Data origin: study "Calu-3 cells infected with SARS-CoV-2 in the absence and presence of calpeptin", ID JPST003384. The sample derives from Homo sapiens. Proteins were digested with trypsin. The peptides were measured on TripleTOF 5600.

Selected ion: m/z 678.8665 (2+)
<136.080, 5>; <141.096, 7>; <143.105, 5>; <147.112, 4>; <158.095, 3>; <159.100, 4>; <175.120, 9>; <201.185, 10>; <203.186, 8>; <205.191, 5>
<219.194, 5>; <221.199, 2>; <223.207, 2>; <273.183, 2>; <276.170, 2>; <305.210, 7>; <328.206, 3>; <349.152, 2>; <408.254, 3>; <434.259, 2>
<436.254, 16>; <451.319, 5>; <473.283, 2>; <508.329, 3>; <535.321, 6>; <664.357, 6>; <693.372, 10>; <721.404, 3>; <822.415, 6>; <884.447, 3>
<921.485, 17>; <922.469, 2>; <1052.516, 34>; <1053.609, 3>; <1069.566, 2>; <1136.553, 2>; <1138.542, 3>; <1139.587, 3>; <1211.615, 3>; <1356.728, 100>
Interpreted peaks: 175.120 is y1, 473.283 is y4, 693.372 is y6, 822.415 is y7, 921.485 is y8, 436.254 is b1, 535.321 is b2, 664.357 is b3, 884.447 is b5, 158.095 is y1-NH3, 1052.516 is b7-NH3, 408.254 is a1, 1356.728 is prec, 349.152 is int GYQ
Likeliest peptide: [+304.2054]-MVEGYQGLR (confidence 0.99)
Formula: C52[13C]7H97N16[15N]O17S
Precursor mass error: +0.8 ppm
Intensity explained: 68%
Bond coverage: 5 of 8
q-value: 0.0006
Protein match: Plectin (PLEC, Q15149)
Location: 308-316
Species: Homo sapiens
Neutral mass: 1355.718 Da
Residues the ladder does not order: G4-Y5, Q6-L8